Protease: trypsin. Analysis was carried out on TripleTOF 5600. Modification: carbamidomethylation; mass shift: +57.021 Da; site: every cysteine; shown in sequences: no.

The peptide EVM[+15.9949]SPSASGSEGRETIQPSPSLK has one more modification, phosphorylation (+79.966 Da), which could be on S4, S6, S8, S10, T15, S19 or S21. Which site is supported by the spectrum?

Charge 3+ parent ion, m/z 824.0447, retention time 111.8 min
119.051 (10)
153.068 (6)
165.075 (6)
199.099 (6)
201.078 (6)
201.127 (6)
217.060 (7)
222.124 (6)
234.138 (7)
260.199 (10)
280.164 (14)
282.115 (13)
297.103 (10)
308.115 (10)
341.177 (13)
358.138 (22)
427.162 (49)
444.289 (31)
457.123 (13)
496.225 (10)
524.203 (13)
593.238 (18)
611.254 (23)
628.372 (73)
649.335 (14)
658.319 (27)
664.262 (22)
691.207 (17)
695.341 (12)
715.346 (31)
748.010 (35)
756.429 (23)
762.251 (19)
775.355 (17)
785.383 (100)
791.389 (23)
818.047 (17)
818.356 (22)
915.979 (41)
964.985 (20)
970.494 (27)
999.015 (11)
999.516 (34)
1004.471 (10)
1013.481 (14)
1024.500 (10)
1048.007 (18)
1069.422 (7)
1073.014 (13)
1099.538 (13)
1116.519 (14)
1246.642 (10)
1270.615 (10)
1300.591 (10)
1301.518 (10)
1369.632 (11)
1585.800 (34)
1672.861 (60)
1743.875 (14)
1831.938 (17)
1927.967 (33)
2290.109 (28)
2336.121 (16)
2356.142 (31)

The observation of y18²⁺ at 915.979 and y19 at 1927.967 is consistent with S4 and inconsistent with S6. A modification at S4 accounts for y18²⁺ at 915.979, y16 at 1672.861 and y19 at 1927.967, whereas one at S8 does not. The modification must be on S4, not on S10, to fit y18²⁺ at 915.979, y15 at 1585.800 and y16 at 1672.861. S4 carries the modification: EVM[+15.9949]S[+79.9663]PSASGSEGRETIQPSPSLK.

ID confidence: 85%
Also possible: EVM[+15.9949]SPS[+79.9663]ASGSEGRETIQPSPSLK (prob. 5%)
Ion assignments (top candidate): 201.127 a2; 260.199 y2; 358.138 b3-H2O; 444.289 y4; 628.372 y6; 748.010 y21³⁺; 756.429 y7; 791.389 precursor-H3PO4³⁺; 818.047 precursor-H2O³⁺; 818.356 precursor-NH3³⁺; 915.979 y18²⁺; 999.015 y20-H3PO4²⁺; 1013.481 b20-H3PO4²⁺; 1048.007 y20²⁺; 1585.800 y15; 1672.861 y16; 1743.875 y17; 1927.967 y19